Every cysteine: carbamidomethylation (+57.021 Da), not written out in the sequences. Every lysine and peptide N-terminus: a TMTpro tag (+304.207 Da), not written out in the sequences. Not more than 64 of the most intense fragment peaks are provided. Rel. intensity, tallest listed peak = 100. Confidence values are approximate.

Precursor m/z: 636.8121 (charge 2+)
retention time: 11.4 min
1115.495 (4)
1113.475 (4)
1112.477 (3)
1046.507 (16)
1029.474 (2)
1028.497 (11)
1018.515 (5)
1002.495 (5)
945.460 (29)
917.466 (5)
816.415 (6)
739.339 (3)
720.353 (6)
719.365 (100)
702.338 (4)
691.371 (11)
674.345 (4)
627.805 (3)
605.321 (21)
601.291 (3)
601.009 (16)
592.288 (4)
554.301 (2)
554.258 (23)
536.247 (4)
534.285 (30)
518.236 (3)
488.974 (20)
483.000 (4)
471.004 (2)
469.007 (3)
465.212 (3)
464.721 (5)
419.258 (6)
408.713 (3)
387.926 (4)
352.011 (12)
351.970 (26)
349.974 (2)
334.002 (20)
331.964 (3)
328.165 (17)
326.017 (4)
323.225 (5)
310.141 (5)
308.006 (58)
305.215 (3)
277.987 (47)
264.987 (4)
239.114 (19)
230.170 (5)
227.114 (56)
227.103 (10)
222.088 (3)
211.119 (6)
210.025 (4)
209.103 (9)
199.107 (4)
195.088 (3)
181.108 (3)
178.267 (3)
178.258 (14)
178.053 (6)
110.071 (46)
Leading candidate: NDANPETHA
How sure: almost certain
Calculated monoisotopic mass: 1271.6067 Da
Precursor mass error: +2.3 ppm
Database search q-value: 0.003
Fragment assignments:
- 227.114: y(2)
- 328.165: y(3)
- 554.258: y(5)
- 739.339: y(7)
- 419.258: b(1)
- 534.285: b(2)
- 605.321: b(3)
- 719.365: b(4)
- 816.415: b(5)
- 945.460: b(6)
- 1046.507: b(7)
- 592.288: b(8)++
- 209.103: y(2)-H2O
- 536.247: y(5)-H2O
- 702.338: b(4)-NH3
- 1028.497: b(7)-H2O
- 1029.474: b(7)-NH3
- 691.371: a(4)
- 917.466: a(6)
- 1018.515: a(7)
- 627.805: precursor-H2O++
- 199.107: PE-CO internal
- 211.119: TH-CO internal
- 227.103: PE internal
- 239.114: TH internal
- 465.212: PETH internal
- 110.071: imm H
- 305.215: cleaved tag

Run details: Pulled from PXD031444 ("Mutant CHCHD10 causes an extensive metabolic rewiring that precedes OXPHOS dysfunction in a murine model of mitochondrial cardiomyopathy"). Taxon: Mus musculus. Conditions of this sample: material: heart. Protease used: trypsin. Mass spectrometer Orbitrap Fusion Lumos, fragmentation HCD.